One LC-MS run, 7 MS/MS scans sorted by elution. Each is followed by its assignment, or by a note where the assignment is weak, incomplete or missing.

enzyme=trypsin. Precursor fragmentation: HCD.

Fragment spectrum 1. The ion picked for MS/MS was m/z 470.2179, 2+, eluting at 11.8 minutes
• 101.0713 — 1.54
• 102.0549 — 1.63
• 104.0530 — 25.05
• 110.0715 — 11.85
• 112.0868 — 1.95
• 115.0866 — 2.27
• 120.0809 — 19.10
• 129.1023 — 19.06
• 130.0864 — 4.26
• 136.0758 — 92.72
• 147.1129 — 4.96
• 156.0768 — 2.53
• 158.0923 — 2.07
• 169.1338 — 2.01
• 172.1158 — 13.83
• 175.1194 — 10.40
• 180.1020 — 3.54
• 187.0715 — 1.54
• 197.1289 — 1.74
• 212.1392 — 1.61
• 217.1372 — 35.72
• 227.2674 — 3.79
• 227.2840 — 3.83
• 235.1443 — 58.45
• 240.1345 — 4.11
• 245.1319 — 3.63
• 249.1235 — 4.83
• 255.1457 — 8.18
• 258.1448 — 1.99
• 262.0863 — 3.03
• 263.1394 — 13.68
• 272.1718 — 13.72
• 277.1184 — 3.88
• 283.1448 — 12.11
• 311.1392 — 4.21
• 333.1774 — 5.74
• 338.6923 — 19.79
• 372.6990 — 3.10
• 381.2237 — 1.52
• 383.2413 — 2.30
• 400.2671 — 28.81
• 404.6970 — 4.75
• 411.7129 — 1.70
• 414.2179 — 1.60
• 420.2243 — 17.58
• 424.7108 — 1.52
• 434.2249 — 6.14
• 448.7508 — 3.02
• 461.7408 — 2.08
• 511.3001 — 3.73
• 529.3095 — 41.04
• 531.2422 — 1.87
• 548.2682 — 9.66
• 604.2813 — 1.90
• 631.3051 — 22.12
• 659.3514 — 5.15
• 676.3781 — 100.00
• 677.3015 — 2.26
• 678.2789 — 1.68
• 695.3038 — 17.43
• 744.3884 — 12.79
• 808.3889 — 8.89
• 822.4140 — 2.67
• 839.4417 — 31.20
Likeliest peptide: MLM(ox)NTGEK
Reliability: very strong, 98%
Fragment matches: 102.0549 [immonium E], 104.0530 [immonium M], 129.1023 [y1-H2O], 130.0864 [y1-NH3], 147.1129 [y1], 217.1372 [a2], 245.1319 [b2], 258.1448 [y2-H2O], 333.1774 [y3], 372.6990 [y7-CH4SO 2+], 404.6970 [y7 2+], 434.2249 [y4], 531.2422 [y5-NH3], 548.2682 [y5], 631.3051 [y6-CH4SO], 678.2789 [y6-NH3], 695.3038 [y6], 744.3884 [y7-CH4SO], 808.3889 [y7]

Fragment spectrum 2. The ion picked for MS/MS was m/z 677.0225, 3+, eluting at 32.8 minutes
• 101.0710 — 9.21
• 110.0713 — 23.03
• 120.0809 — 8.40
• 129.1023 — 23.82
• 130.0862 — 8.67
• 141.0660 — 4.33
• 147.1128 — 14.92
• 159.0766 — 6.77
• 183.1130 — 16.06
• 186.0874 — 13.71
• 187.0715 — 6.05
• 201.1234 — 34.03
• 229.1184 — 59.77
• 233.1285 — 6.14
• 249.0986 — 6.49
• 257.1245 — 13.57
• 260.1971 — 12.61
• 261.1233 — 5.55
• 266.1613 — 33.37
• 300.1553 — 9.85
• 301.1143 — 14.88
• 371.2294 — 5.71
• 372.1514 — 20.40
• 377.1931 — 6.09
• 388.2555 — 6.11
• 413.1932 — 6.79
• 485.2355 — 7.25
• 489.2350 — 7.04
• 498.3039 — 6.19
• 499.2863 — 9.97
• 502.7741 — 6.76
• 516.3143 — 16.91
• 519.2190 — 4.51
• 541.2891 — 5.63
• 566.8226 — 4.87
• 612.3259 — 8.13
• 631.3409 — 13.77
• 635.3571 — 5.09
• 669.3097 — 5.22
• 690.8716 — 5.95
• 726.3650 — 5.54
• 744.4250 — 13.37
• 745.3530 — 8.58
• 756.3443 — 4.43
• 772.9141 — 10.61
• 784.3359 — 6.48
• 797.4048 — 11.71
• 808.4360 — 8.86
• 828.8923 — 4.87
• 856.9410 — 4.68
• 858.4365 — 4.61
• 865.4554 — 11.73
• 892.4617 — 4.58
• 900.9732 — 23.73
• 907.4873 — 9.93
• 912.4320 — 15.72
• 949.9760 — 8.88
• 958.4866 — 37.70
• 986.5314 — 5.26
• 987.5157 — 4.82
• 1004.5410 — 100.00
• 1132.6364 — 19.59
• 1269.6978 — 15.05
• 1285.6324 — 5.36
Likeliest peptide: IDANAFQHKPYLDQQLK
Reliability: weak, 50%
Other candidates: IDANAFQHKPYLDQQIK (weak, 50%)
I/L variants: identical fragment masses.
Fragment matches (top candidate): 101.0710 [immonium Q], 110.0713 [immonium H], 120.0809 [immonium F], 129.1023 [y1-H2O], 130.0862 [y1-NH3], 147.1128 [y1], 159.0766 [int DA-CO], 186.0874 [int AN], 187.0715 [int DA], 201.1234 [a2], 229.1184 [b2], 233.1285 [int PY-CO], 257.1245 [int QQ], 260.1971 [y2], 261.1233 [int PY], 266.1613 [int HK], 300.1553 [b3], 301.1143 [int DAN], 371.2294 [y3-NH3], 372.1514 [int DQQ], 388.2555 [y3], 413.1932 [int FQH], 485.2355 [b5], 489.2350 [int PYLD], 498.3039 [y4-H2O], 499.2863 [y4-NH3], 502.7741 [y8 2+], 516.3143 [y4], 541.2891 [int FQHK], 566.8226 [y9 2+], 631.3409 [y5], 635.3571 [y10 2+], 690.8716 [y11-NH3 2+], 744.4250 [y6], 745.3530 [int PYLDQQ], 772.9141 [y12 2+], 808.4360 [y13 2+], 856.9410 [y14-NH3 2+], 865.4554 [y14 2+], 892.4617 [y15-NH3 2+], 900.9732 [y15 2+], 907.4873 [y7], 949.9760 [y16-NH3 2+], 958.4866 [y16 2+], 986.5314 [y8-H2O], 987.5157 [y8-NH3], 1004.5410 [y8], 1132.6364 [y9], 1269.6978 [y10], 1285.6324 [b11]

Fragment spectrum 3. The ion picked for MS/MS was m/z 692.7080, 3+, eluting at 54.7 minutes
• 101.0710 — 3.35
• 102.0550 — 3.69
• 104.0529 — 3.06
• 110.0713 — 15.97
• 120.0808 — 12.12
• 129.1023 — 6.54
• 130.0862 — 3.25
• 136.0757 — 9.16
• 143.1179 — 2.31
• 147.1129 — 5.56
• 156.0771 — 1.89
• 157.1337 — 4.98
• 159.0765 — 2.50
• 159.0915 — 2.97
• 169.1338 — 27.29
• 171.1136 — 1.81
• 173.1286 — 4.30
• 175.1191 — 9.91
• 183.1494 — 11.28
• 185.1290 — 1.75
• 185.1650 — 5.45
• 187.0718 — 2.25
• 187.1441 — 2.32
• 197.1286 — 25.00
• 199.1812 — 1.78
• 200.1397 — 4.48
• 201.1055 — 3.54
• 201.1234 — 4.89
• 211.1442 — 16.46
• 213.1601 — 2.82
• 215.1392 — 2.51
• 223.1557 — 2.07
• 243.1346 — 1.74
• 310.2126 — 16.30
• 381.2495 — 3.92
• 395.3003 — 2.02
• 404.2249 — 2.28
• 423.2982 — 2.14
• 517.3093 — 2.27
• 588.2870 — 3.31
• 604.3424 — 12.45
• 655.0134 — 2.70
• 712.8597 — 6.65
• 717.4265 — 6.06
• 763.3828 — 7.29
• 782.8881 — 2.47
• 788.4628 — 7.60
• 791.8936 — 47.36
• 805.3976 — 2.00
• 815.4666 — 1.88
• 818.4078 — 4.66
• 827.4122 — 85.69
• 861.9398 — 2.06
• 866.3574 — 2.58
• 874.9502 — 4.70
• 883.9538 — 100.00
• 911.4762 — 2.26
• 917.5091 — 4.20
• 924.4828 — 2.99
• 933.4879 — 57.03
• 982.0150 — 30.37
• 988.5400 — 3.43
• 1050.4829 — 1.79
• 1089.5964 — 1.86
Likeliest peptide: no confident match

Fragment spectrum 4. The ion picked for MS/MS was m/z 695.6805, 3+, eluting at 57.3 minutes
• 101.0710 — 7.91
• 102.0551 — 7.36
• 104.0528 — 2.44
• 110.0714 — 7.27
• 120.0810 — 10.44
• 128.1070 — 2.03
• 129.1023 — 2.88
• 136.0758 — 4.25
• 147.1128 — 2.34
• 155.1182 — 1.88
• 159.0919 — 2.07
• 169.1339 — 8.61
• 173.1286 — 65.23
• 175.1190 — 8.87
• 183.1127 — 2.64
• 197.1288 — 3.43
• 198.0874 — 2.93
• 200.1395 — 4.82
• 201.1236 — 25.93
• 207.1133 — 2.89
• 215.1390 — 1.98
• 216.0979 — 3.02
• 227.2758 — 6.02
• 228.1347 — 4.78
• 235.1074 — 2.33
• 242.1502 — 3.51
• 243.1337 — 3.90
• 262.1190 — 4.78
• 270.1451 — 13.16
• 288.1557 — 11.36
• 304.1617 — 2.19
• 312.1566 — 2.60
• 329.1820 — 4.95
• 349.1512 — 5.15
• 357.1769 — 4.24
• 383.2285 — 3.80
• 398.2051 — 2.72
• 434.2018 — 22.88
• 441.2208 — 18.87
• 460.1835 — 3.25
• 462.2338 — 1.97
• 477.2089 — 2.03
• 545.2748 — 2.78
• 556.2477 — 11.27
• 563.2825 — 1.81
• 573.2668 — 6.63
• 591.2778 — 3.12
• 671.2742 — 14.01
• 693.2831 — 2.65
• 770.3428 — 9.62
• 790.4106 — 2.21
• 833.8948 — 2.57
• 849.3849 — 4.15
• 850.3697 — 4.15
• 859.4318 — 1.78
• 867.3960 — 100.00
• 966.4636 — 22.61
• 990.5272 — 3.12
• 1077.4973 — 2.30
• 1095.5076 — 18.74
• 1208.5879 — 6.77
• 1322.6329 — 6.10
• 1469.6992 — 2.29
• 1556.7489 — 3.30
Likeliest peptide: SLSLQSFNLEVPVDDHER
Reliability: very strong, 99%
Fragment matches: 101.0710 [immonium Q], 102.0551 [immonium E], 110.0714 [immonium H], 120.0810 [immonium F], 169.1339 [int VP-CO], 173.1286 [a2], 175.1190 [y1], 183.1127 [b2-H2O], 197.1288 [int VP], 198.0874 [int QS-H2O], 200.1395 [int NL-CO], 201.1236 [b2], 207.1133 [int SF-CO], 215.1390 [int LE-CO], 216.0979 [int QS], 228.1347 [int NL], 235.1074 [int SF], 242.1502 [int LQ], 243.1337 [int LE], 262.1190 [int FN], 270.1451 [b3-H2O], 288.1557 [b3], 304.1617 [y2], 312.1566 [int PVD], 329.1820 [int SLQ], 349.1512 [int SFN], 357.1769 [int NLE], 383.2285 [b4-H2O], 434.2018 [y7 2+], 441.2208 [y3], 462.2338 [int SFNL], 477.2089 [int QSFN], 556.2477 [y4], 671.2742 [y5], 693.2831 [int PVDDHE], 770.3428 [y6], 833.8948 [y14-H2O 2+], 849.3849 [y7-H2O], 850.3697 [y7-NH3], 859.4318 [b8-H2O], 867.3960 [y7], 966.4636 [y8], 990.5272 [b9], 1077.4973 [y9-H2O], 1095.5076 [y9], 1208.5879 [y10], 1322.6329 [y11], 1469.6992 [y12]

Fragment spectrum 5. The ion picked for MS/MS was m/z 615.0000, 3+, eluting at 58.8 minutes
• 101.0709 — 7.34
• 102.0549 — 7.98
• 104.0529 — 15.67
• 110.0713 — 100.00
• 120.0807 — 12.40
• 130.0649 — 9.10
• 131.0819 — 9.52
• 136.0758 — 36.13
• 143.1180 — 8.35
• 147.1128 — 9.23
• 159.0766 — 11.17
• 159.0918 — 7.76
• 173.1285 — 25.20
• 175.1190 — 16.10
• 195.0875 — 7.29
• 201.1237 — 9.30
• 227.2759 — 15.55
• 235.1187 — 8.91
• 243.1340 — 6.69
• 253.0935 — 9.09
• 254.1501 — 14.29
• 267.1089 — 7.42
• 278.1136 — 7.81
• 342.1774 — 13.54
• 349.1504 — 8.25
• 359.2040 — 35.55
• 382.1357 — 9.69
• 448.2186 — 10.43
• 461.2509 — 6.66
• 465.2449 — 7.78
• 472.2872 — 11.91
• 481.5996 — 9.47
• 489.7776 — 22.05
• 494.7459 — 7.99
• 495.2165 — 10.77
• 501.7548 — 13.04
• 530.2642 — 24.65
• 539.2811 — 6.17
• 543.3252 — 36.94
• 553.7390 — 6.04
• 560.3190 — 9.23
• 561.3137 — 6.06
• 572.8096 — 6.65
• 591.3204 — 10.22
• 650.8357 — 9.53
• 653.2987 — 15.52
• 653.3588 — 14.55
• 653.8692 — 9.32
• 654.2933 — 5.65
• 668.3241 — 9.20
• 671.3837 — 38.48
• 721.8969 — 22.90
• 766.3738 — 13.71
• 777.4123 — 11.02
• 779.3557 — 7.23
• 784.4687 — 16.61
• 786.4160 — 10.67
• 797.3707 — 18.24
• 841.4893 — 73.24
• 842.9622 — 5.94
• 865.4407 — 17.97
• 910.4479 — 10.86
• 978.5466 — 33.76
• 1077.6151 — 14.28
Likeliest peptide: ASIEHDIVHGLQALPSR
Reliability: very strong, 99%
Fragment matches: 101.0709 [immonium Q], 102.0549 [immonium E], 110.0713 [immonium H], 131.0819 [a2], 159.0766 [b2], 173.1285 [int SI-CO], 175.1190 [y1], 195.0875 [int HG], 201.1237 [int SI], 243.1340 [int IE], 253.0935 [int HD], 254.1501 [b3-H2O], 267.1089 [int EH], 342.1774 [y3-NH3], 359.2040 [y3], 382.1357 [int EHD], 465.2449 [int HDIV], 472.2872 [y4], 489.7776 [y9 2+], 495.2165 [int IEHD], 501.7548 [b9 2+], 530.2642 [b10 2+], 543.3252 [y5], 591.3204 [y16 3+], 650.8357 [b12 2+], 671.3837 [y6], 721.8969 [y13 2+], 766.3738 [b7], 777.4123 [y14-H2O 2+], 784.4687 [y7], 786.4160 [y14 2+], 841.4893 [y8], 842.9622 [y15 2+], 865.4407 [b8], 978.5466 [y9], 1077.6151 [y10]

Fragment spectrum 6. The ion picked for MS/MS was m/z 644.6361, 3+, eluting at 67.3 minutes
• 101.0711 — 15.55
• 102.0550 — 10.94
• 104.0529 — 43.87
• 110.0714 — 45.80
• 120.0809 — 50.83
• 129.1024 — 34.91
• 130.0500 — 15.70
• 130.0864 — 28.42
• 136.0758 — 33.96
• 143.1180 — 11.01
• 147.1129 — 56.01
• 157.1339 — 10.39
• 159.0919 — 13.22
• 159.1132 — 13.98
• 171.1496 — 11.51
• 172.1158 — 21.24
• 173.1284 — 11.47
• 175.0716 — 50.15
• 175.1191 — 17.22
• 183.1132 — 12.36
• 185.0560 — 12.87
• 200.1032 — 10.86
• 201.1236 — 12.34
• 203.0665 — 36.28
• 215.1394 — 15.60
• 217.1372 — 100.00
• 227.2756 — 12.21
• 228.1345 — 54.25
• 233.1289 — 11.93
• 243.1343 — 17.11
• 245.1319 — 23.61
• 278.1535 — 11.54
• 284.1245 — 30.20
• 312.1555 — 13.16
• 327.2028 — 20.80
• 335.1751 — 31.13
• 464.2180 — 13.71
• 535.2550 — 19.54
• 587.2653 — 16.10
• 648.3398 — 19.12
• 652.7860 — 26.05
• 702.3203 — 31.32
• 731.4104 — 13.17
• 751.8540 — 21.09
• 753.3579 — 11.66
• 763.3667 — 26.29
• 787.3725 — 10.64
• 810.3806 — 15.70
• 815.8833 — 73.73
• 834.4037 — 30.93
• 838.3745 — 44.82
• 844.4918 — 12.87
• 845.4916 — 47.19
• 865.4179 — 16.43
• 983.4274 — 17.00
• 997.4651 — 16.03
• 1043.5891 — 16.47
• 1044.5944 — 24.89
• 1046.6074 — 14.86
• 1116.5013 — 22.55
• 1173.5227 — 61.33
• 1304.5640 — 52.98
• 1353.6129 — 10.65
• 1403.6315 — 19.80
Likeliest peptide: unknown

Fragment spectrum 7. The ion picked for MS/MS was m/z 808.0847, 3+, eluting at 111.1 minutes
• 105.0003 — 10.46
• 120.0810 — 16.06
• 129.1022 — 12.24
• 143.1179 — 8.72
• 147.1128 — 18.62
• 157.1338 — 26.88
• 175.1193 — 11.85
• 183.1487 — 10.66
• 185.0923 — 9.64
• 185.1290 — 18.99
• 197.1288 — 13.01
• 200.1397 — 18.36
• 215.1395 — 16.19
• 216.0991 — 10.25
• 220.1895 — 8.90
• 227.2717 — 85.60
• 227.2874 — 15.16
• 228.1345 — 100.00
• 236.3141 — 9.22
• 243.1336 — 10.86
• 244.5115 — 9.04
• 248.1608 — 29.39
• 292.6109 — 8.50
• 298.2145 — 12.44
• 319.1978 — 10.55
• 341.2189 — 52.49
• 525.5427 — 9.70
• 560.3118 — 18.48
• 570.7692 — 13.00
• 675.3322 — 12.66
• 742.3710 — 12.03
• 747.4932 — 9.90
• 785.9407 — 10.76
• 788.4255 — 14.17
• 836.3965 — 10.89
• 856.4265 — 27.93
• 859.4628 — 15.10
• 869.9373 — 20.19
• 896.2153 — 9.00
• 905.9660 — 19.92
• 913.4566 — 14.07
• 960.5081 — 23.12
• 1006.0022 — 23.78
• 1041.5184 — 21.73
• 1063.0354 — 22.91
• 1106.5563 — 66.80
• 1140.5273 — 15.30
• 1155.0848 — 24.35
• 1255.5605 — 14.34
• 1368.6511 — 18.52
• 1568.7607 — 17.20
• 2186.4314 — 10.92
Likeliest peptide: LPSGGSIVIDSTEALTAIDINSAR, carrying a sodium ion in place of a proton (+21.982 Da) at an undetermined site
Reliability: strong, 90%
Fragment matches: 175.1193 [y1], 183.1487 [a2], 560.3118 [y5], 675.3322 [y6], 742.3710 [y14 2+], 788.4255 [y7], 856.4265 [y16 2+], 859.4628 [y8], 905.9660 [y17 2+], 960.5081 [y9], 1063.0354 [y21 2+], 1106.5563 [y22 2+], 1155.0848 [y23 2+]